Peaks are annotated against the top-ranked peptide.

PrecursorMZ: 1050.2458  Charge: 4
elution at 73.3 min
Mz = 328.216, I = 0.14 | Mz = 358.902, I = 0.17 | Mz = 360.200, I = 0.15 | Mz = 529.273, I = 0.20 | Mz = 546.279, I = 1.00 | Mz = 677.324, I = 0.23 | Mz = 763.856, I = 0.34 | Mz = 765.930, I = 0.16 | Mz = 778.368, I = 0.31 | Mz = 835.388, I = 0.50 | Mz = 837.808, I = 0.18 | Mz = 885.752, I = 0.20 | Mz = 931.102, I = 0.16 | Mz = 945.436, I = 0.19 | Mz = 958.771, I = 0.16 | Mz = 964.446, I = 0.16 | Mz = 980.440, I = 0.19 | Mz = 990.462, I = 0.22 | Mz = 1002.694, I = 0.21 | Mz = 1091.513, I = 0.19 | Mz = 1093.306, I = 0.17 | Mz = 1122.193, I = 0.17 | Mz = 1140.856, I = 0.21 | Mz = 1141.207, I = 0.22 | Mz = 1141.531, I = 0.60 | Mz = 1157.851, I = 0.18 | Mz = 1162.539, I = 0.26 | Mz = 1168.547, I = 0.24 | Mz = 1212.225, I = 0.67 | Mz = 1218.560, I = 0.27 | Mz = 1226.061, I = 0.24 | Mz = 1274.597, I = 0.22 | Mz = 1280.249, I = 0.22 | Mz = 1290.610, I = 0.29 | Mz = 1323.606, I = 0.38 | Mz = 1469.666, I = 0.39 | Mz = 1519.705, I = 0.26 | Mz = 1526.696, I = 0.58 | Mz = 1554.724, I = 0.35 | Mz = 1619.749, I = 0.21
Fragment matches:
y_3	360.20
b_5	529.27
y_4	546.28
y_5	677.32
b_15²⁺	763.86
y_6	778.37
y_7	835.39
y_8-H2O	945.44
b_19²⁺	990.46
y_9	1091.51
y_10	1162.54
b_24²⁺	1226.06
b_15	1526.70
y_15	1619.75
Interpretation: DRVSAPPGSSAQQNMPPQMM[Oxidation]GGPIQASAEVAQQGTMWQGR
How sure: fair
Alternatives: DRVSAPPGSSAQQNMPPQM[Oxidation]MGGPIQASAEVAQQGTMWQGR (speculative)
Taxon: Mus musculus
Precursor neutral mass: 4196.954 Da

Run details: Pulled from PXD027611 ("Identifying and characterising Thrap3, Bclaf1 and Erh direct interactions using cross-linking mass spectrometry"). In terms of species, the sample is from Mus musculus. Experimental condition: strain: mouse embryonic stem cells; material: nuclear extract; treatment: DSSO cross-linking; extract: anti-ARID1A immunoprecipitation, high-pH reversed-phase fractionated. Digest: trypsin. Recorded with CID fragmentation (instrument: Orbitrap Fusion Lumos).